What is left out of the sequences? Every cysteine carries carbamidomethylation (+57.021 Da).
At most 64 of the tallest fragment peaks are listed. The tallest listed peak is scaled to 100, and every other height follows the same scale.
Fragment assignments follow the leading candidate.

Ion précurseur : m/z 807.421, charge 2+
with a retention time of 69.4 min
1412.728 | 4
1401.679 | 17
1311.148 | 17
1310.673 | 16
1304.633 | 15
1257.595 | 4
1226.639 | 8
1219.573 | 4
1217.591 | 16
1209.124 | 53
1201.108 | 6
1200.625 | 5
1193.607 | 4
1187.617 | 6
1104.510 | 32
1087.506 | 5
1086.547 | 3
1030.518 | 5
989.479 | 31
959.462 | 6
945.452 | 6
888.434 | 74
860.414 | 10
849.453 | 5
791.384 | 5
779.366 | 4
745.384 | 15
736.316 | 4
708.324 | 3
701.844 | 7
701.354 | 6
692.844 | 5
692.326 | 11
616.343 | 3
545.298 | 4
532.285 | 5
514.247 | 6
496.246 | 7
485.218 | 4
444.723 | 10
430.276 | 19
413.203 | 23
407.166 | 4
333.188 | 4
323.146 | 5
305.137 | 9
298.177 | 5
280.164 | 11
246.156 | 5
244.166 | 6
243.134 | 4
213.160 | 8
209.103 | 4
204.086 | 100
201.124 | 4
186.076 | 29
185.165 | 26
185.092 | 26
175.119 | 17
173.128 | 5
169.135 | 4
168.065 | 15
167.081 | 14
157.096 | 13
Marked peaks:
  175.119 y_1
  246.156 y_2
  333.188 y_3
  532.285 y_5
  791.384 y_7
  888.434 y_8
  444.723 y_8 2+
  989.479 y_9
  1104.510 y_10
  1217.591 y_11
  1304.633 y_12
  1401.679 y_13
  213.160 b_2
  185.165 a_2
  280.164 internal-PSL-H2O
  298.177 internal-PSL
  413.203 internal-PSLD
  485.218 internal-PVCQ
  514.247 internal-PSLDT
ID: IVPSLDTPVCQASAR, very high, 99%
Mods: only the fixed ones | Chemical formula: C68H116N20O23S | Calculated mass: 1612.8243 Da | Backbone bonds with an ion: 11 of 14 | Protein: Thiol peroxidase (tpx, Q1LIT6) | Position in protein: 51-65 | Taxon: Cupriavidus metallidurans | Precursor neutral mass: 1612.827 Da | Order not fixed by the main ion series: I1-V2, V9-C10, Q11-A12

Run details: The sample originates from Cupriavidus metallidurans CH34. Experimental condition: medium: Tris-buffered mineral salt medium with sodium gluconate. Digestion: trypsin. Run on Orbitrap Exploris 480, fragmented with HCD.